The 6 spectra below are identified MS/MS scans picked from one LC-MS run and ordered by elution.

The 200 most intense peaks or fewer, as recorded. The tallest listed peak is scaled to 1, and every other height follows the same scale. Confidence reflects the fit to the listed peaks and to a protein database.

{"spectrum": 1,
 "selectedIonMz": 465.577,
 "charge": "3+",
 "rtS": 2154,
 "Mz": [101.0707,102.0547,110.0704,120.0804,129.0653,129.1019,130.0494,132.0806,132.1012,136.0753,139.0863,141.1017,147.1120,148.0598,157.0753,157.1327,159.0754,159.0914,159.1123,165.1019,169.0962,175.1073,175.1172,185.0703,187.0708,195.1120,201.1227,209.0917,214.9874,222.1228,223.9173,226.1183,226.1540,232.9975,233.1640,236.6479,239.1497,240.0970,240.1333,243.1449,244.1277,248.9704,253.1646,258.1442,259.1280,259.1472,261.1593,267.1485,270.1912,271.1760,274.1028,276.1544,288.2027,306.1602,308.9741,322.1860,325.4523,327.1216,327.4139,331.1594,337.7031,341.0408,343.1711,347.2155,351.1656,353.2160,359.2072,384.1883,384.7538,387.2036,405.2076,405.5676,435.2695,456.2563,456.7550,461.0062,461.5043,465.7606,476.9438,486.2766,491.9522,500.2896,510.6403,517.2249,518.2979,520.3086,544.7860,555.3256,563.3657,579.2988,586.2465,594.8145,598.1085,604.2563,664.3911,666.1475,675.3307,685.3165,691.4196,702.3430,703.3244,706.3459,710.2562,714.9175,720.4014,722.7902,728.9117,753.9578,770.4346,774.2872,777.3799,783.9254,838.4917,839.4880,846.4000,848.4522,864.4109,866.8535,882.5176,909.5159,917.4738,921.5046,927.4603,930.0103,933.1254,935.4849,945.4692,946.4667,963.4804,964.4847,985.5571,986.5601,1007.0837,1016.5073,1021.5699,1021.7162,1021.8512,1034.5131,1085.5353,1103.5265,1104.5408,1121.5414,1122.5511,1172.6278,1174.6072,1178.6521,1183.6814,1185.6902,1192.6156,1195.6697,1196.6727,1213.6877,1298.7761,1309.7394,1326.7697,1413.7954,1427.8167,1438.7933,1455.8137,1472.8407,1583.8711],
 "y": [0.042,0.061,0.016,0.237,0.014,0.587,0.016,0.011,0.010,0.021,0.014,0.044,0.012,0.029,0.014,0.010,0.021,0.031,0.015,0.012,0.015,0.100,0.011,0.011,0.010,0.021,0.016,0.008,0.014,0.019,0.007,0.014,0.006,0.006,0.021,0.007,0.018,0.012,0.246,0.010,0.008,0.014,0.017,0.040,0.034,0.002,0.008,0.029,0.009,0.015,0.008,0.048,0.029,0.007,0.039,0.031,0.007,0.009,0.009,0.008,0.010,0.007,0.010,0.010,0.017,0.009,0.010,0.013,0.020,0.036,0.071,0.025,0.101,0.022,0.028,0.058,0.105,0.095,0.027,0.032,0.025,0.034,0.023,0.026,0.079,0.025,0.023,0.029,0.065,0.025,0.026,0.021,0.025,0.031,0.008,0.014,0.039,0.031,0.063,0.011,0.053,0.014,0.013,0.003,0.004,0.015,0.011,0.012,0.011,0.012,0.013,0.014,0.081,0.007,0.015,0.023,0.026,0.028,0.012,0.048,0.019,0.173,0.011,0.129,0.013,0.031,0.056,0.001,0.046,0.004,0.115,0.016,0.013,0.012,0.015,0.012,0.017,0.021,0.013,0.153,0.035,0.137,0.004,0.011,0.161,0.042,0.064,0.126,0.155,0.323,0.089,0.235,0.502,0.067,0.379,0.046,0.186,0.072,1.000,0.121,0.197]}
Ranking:
- EKFISDKDASVVG - very strong, 99%
Mods: none
Chemical formula: C61H99N15O22
Monoisotopic mass: 1393.7089 Da
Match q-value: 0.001
Observed mass: 1393.709 Da
Assignments:
ion	m/z
y2	175.1073
b2	258.1442
b3	405.2076
b4	518.2979
b7	848.4522
b8	963.4804
b9	1034.5131
b10	1121.5414
b2-H2O	240.1333
b3-H2O	387.2036
b4-H2O	500.2896
b6-H2O	702.3430
b6-NH3	703.3244
b8-H2O	945.4692
b9-H2O	1016.5073
b10-H2O	1103.5265
a1	102.0547
a8	935.4849
imm F	120.0804
b2 M+1	259.1472
b8-H2O M+1	946.4667
b8 M+1	964.4847
b10 M+1	1122.5511

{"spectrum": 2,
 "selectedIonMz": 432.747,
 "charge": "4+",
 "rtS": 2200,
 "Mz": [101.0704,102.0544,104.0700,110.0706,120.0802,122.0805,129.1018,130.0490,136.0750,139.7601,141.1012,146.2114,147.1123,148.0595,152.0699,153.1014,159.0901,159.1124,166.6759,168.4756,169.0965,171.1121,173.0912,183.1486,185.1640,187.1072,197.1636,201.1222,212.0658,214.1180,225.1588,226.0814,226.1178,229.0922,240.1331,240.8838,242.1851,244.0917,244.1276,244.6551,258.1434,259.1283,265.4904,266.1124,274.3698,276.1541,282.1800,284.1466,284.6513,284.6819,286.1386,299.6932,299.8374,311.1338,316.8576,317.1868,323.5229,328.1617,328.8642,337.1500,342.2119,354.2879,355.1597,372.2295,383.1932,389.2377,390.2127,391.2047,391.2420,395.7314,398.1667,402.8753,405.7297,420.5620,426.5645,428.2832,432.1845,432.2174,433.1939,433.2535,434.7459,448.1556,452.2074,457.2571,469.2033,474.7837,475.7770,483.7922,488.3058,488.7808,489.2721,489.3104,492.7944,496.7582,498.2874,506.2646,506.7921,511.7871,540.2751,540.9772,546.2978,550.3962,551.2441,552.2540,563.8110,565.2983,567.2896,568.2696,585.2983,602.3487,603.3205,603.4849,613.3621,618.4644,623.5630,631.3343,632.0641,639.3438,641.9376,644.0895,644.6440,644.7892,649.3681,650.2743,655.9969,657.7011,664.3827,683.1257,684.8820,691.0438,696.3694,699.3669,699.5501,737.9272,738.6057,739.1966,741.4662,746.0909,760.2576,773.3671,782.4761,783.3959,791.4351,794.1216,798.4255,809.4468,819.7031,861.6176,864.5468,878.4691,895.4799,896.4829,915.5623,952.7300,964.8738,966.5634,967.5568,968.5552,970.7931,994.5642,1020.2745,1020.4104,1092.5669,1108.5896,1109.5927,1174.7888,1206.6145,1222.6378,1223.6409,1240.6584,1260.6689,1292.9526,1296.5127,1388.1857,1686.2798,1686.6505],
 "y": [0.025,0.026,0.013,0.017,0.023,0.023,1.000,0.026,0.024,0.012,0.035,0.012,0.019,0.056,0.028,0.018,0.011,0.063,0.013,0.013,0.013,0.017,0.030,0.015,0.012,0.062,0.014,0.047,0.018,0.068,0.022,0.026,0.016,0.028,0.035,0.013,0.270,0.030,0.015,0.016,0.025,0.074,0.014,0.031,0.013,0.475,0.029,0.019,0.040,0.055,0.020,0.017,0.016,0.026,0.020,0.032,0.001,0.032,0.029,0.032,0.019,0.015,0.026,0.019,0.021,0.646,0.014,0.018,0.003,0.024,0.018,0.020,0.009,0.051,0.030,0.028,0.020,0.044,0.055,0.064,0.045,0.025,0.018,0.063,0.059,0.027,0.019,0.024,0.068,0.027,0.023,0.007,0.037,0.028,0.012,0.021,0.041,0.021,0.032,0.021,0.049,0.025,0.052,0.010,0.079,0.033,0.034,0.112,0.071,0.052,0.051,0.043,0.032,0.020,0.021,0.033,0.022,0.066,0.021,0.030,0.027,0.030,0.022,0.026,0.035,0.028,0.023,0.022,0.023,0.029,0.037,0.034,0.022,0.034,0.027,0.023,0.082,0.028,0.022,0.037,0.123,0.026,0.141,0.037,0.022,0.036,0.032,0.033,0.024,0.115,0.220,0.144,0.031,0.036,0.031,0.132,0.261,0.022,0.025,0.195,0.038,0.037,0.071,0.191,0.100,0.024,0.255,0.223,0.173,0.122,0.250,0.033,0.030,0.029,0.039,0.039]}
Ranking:
- QDKNVKLSVNNVLKE - very strong, 99%
Mods: none
Chemical formula: C74H130N22O25
Monoisotopic mass: 1726.9577 Da
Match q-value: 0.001
Observed mass: 1726.959 Da
Assignments:
ion	m/z
y1	148.0595
y2	276.1541
y3	389.2377
y4	488.3058
y4²⁺	244.6551
y5	602.3487
b2	244.0917
b5	585.2983
b8²⁺	457.2571
b9²⁺	506.7921
b10²⁺	563.8110
b11	1240.6584
y1-H2O	130.0490
y2-H2O	258.1434
y2-NH3	259.1283
y6-NH3	699.3669
y7-NH3	798.4255
y11-NH3²⁺	613.3621
b2-H2O	226.0814
b3-NH3	355.1597
b4-NH3	469.2033
b5-H2O	567.2896
b5-NH3	568.2696
b5-H2O²⁺	284.1466
b6-NH3	696.3694
b7-NH3	809.4468
b9-H2O	994.5642
b11-H2O	1222.6378
a1	101.0704
internal-VNN	328.1617
internal-KNV	342.2119
internal-VKLS	428.2832
imm E	102.0544
y4 M+1	489.3104
b11-H2O M+1	1223.6409

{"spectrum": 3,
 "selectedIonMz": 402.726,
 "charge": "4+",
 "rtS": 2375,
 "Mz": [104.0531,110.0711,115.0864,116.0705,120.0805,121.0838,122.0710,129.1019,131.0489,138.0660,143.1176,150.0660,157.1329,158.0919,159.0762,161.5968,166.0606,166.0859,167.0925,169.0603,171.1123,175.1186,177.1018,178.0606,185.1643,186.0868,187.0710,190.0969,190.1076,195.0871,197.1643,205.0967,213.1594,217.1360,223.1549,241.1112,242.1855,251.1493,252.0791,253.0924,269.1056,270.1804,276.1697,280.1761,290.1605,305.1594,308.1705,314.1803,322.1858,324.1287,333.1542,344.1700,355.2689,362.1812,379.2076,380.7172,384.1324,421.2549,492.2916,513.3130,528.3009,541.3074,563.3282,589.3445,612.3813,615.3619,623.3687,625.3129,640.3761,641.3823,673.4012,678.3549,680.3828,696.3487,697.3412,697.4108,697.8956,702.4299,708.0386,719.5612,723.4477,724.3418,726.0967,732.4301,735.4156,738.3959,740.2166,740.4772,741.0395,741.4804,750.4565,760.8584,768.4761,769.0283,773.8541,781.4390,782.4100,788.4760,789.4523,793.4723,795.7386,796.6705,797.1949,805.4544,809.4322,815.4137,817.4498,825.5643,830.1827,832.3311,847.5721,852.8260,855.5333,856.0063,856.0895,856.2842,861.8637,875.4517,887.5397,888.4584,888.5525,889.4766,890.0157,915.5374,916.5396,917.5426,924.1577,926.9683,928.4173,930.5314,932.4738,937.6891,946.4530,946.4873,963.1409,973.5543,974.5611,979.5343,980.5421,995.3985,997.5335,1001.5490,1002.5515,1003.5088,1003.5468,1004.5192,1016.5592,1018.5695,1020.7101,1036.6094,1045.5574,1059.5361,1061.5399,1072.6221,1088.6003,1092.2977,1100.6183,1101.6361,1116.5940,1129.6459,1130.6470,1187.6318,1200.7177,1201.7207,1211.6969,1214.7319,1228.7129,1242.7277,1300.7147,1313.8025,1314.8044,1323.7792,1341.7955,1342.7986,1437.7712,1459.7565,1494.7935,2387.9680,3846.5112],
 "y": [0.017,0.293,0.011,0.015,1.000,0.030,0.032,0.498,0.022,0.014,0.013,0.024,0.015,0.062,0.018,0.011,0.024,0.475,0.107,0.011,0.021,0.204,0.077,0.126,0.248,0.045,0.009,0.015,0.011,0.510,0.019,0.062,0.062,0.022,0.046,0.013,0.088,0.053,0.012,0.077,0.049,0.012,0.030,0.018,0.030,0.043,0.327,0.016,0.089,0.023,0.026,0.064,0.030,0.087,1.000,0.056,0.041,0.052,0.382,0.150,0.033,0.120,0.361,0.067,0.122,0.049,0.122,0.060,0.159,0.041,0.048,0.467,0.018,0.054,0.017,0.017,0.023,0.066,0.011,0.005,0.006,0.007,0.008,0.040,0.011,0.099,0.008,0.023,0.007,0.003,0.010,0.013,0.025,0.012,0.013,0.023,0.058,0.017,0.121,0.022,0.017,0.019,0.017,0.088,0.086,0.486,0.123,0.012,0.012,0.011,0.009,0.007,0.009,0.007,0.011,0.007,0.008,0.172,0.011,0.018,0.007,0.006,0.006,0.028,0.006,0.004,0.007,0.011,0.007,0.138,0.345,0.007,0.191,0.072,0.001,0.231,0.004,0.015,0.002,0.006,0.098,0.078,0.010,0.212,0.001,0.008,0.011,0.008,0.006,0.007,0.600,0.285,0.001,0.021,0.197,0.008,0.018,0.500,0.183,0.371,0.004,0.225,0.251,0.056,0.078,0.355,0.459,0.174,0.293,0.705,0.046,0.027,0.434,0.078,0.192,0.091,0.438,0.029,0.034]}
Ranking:
- LGHLKIMHDAIGFR - very strong, 99%
Mods: none
Chemical formula: C73H118N22O17S
Monoisotopic mass: 1606.8766 Da
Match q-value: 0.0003
Observed mass: 1606.875 Da
Assignments:
ion	m/z
y1	175.1186
y2	322.1858
y2²⁺	161.5968
y3	379.2076
y3²⁺	190.1076
y4	492.2916
y5	563.3282
y6	678.3549
y7	815.4137
y8	946.4530
y9	1059.5361
y10	1187.6318
y11	1300.7147
y12	1437.7712
y13	1494.7935
b2	171.1123
b3	308.1705
b4	421.2549
b7	793.4723
b8	930.5314
b9	1045.5574
b10	1116.5940
y1-NH3	158.0919
y2-NH3	305.1594
y3-NH3	362.1812
b3-H2O	290.1605
a2	143.1176
a3	280.1761
a10	1088.6003
internal-DA-CO	159.0762
internal-GH-CO	167.0925
internal-GF-CO	177.1018
internal-DA	187.0710
internal-GH	195.0871
internal-GF	205.0967
internal-HL-CO	223.1549
internal-MH-CO	241.1112
internal-LK	242.1855
internal-HL	251.1493
internal-HD	253.0924
internal-MH	269.1056
internal-HDA	324.1287
internal-LKI	355.2689
internal-MHD	384.1324
imm M	104.0531
imm H	110.0711
imm F	120.0805
imm F M+1	121.0838

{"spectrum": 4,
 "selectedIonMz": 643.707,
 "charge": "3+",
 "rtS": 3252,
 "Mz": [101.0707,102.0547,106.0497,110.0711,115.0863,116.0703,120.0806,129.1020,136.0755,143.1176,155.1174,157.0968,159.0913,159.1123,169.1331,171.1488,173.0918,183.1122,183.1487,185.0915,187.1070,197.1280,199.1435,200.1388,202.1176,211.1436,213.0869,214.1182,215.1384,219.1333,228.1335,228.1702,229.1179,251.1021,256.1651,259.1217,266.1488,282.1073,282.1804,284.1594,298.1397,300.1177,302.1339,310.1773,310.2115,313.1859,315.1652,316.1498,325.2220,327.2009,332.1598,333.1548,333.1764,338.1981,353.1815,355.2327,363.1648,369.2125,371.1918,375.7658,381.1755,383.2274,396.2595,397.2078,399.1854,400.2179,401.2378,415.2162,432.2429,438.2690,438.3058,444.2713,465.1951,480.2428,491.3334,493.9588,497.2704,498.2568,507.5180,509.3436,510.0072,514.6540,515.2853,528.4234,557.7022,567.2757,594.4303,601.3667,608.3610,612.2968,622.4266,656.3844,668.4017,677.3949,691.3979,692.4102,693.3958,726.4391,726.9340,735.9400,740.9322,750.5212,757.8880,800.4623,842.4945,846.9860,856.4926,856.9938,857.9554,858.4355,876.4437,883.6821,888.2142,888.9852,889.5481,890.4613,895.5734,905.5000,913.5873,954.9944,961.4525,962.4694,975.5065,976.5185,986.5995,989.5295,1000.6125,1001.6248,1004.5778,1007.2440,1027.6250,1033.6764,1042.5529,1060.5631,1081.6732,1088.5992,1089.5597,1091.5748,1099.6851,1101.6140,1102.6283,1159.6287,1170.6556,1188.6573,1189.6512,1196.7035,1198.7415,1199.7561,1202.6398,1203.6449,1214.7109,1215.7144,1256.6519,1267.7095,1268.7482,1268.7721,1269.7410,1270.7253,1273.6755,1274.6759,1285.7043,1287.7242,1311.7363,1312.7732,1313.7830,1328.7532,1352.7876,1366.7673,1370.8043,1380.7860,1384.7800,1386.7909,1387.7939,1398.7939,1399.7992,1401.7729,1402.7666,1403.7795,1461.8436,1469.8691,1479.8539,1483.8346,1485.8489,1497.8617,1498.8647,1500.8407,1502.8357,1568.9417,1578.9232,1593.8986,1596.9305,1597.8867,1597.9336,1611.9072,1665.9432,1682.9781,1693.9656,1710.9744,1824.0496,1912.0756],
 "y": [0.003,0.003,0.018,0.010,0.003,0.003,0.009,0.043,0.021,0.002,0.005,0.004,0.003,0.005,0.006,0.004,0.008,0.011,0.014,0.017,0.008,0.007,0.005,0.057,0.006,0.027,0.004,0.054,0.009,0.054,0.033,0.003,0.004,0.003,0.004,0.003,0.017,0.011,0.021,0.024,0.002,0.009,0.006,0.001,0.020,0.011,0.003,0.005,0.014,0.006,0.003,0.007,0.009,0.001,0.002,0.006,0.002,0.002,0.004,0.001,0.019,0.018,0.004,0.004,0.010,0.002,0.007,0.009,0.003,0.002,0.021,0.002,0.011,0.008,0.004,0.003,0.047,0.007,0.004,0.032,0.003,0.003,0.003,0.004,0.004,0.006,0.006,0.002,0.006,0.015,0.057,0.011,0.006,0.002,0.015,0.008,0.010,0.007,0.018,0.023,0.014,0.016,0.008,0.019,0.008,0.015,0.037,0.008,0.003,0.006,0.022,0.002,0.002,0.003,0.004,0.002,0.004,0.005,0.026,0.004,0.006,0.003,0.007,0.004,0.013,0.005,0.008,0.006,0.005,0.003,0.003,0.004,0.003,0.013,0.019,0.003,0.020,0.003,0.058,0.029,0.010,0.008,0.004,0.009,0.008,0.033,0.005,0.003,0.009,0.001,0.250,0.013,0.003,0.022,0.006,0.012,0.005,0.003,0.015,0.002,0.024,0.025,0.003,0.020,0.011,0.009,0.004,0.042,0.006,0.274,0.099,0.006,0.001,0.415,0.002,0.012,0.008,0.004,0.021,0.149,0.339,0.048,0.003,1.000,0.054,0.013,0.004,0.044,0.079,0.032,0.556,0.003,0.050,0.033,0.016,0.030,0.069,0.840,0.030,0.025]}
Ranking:
- IPVKALKYSVDPSVVNIS - very strong, 99%
Mods: none
Chemical formula: C89H149N21O26
Monoisotopic mass: 1928.0983 Da
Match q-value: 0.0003
Observed mass: 1928.099 Da
Assignments:
ion	m/z
y1	106.0497
y2	219.1333
y3	333.1764
y4	432.2429
b2	211.1436
b3	310.2115
b4	438.3058
b5	509.3436
b6	622.4266
b7	750.5212
b7²⁺	375.7658
b8	913.5873
b9	1000.6125
b10	1099.6851
b11	1214.7109
b12²⁺	656.3844
b13	1398.7939
b14	1497.8617
b15	1596.9305
b16	1710.9744
b17	1824.0496
y3-H2O	315.1652
y3-NH3	316.1498
y4-NH3	415.2162
b5-H2O	491.3334
b8-H2O	895.5734
b10-H2O	1081.6732
b11-H2O	1196.7035
b13-H2O	1380.7860
b14-H2O	1479.8539
b15-H2O	1578.9232
b16-H2O²⁺	846.9860
a2	183.1487
a6	594.4303
a13	1370.8043
a14	1469.8691
a15	1568.9417
a16	1682.9781
internal-PS-CO	157.0968
internal-SV-CO	159.1123
internal-PV-CO	169.1331
internal-VV-CO	171.1488
internal-PS	185.0915
internal-SV	187.1070
internal-PV	197.1280
internal-VV	199.1435
internal-KA	200.1388
internal-DP	213.0869
internal-VN	214.1182
internal-NI	228.1335
internal-VK	228.1702
internal-YS	251.1021
internal-PSV-H2O	266.1488
internal-DPS-H2O	282.1073
internal-PSV	284.1594
internal-DPS	300.1177
internal-SVD	302.1339
internal-VVN	313.1859
internal-PVK	325.2220
internal-VNI	327.2009
internal-PSVV	383.2274
internal-PVKA	396.2595
internal-SVDP	399.1854
internal-SVVN	400.2179
internal-YSVD	465.1951
internal-PSVVN	497.2704
imm Y	136.0755
b9 M+1	1001.6248
b11 M+1	1215.7144
b13 M+1	1399.7992
b14 M+1	1498.8647
b15 M+1	1597.9336

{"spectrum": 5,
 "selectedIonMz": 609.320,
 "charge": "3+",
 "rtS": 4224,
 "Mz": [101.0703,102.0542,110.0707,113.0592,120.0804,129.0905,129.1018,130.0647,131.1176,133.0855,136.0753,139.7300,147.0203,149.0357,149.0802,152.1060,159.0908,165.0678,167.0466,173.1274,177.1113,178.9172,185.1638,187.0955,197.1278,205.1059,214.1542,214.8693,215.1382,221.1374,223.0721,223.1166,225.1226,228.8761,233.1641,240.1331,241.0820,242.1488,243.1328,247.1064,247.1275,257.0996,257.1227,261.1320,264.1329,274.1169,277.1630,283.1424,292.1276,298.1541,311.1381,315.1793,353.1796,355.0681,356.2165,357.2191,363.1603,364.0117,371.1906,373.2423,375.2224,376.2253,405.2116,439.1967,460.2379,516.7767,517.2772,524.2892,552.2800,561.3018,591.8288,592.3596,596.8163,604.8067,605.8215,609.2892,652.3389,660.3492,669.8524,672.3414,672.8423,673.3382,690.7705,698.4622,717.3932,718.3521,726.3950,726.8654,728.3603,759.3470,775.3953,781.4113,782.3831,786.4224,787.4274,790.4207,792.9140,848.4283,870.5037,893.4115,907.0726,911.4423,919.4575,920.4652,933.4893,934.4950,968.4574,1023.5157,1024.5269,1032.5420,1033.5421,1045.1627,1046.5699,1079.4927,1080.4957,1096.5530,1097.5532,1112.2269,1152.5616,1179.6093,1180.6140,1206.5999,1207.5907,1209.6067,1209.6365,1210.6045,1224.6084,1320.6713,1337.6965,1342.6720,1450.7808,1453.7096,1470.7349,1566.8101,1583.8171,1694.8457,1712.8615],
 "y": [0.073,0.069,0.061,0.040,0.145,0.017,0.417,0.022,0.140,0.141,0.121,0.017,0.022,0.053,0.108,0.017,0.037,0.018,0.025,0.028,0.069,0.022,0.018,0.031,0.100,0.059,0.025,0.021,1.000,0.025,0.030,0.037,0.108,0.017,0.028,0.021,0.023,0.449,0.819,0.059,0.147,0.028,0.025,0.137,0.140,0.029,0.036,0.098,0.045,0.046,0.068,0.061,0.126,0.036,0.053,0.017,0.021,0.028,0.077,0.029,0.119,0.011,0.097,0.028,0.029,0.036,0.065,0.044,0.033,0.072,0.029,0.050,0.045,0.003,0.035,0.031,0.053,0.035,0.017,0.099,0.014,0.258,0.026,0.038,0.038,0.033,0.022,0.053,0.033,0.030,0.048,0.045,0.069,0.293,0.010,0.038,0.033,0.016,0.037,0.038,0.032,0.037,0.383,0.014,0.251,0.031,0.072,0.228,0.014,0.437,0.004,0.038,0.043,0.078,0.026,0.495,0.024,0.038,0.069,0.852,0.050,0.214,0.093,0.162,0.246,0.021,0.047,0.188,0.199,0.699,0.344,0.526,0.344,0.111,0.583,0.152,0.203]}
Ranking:
- LELQYFISRDWKLD - very strong, 99%
Mods: none
Chemical formula: C86H128N20O24
Monoisotopic mass: 1824.9410 Da
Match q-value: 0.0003
Observed mass: 1824.938 Da
Assignments:
ion	m/z
y2	247.1275
y3	375.2224
y4	561.3018
y7	919.4575
y7²⁺	460.2379
y8	1032.5420
y8²⁺	516.7767
y9	1179.6093
y10	1342.6720
y11	1470.7349
y12	1583.8171
y13	1712.8615
b2	243.1328
b3	356.2165
b12²⁺	790.4207
y11-NH3	1453.7096
y11-H2O²⁺	726.8654
y13-H2O	1694.8457
y13-NH3²⁺	848.4283
b2-H2O	225.1226
b12-H2O²⁺	781.4113
a2	215.1382
internal-LQ-CO	214.1542
internal-LQ	242.1488
internal-QY-CO	264.1329
internal-YF-CO	283.1424
internal-QY	292.1276
internal-YF	311.1381
internal-WK	315.1793
internal-ELQ-H2O	353.1796
internal-ELQ	371.1906
internal-LQY	405.2116
internal-QYF	439.1967
internal-LQYF	552.2800
imm Q	101.0703
imm E	102.0542
imm F	120.0804
imm Y	136.0753
imm W	159.0908
b3 M+1	357.2191
y3 M+1	376.2253
y7 M+1	920.4652
y8 M+1	1033.5421
y9 M+1	1180.6140

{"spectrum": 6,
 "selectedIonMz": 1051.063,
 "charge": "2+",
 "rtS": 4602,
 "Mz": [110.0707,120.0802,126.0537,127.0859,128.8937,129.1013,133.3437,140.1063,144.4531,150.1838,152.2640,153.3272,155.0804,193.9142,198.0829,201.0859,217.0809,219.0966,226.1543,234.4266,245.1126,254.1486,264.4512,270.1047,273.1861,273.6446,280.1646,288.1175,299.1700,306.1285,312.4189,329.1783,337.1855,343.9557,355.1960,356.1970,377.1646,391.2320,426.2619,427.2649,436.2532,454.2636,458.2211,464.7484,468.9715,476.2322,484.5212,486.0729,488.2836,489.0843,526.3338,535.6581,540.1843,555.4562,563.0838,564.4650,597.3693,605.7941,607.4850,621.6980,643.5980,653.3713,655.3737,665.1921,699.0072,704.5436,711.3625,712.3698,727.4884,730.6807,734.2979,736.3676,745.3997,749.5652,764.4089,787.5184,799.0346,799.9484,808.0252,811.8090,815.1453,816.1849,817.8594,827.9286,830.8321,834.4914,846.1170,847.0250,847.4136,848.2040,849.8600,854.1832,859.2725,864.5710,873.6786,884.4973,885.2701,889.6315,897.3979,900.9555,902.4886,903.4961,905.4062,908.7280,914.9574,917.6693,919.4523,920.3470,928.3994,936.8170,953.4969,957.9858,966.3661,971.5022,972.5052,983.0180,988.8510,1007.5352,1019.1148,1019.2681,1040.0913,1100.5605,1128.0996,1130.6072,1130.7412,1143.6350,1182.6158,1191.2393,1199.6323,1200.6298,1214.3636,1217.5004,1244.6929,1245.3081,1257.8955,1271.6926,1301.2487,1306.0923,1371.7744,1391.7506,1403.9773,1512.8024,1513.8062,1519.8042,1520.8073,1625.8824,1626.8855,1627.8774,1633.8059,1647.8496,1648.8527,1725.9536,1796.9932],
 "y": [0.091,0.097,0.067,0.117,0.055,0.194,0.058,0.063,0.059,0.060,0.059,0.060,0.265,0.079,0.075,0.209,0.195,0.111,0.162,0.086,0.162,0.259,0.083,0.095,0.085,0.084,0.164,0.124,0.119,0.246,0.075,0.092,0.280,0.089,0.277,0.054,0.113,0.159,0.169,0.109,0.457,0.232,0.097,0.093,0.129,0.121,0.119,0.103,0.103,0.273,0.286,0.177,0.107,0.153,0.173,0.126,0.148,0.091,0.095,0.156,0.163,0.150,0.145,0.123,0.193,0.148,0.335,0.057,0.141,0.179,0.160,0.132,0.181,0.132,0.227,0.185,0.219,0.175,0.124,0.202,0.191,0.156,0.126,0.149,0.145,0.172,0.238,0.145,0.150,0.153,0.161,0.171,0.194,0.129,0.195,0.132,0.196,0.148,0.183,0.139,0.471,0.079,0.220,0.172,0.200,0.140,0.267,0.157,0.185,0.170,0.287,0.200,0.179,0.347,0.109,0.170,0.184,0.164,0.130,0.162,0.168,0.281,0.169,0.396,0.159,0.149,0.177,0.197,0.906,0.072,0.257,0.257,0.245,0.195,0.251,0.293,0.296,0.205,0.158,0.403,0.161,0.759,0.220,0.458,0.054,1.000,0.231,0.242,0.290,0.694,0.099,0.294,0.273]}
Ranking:
- GPVTVQEFLEVKNALVASEA - very strong, 99%
Mods: none
Chemical formula: C94H153N23O31
Monoisotopic mass: 2100.1103 Da
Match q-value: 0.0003
Observed mass: 2100.111 Da
Assignments:
ion	m/z
y2	219.0966
y3	306.1285
y4	377.1646
y5	476.2322
y9	902.4886
y11	1130.6072
y14	1519.8042
y15	1647.8496
b2	155.0804
b3	254.1486
b4	355.1960
b5	454.2636
b7	711.3625
b10	1100.5605
b11	1199.6323
b14	1512.8024
b15	1625.8824
y2-H2O	201.0859
y3-H2O	288.1175
y5-H2O	458.2211
b4-H2O	337.1855
b5-H2O	436.2532
b9-H2O	953.4969
a2	127.0859
a3	226.1543
internal-NAL	299.1700
internal-TVQ	329.1783
internal-KNAL	427.2649
imm F	120.0802
b4 M+1	356.1970
b7 M+1	712.3698
y9 M+1	903.4961
b11 M+1	1200.6298
b14 M+1	1513.8062
y14 M+1	1520.8073
b15 M+1	1626.8855
b15 M+2	1627.8774
y15 M+1	1648.8527

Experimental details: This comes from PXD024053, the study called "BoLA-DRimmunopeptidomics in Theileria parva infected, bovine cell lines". The biological source of the sample is Bos taurus. Immunopeptidomics of Theileria parva-infected bovine lymphocyte cell lines with defined BoLA genotypes, to identify parasite peptides presented by BoLA-I and BoLA-DR as candidate T-cell antigens. These runs hold BoLA-DR (ILA-21) eluted peptides from individual cell lines, split into pooled odd and even HPLC fractions. There was no protease digestion in this experiment.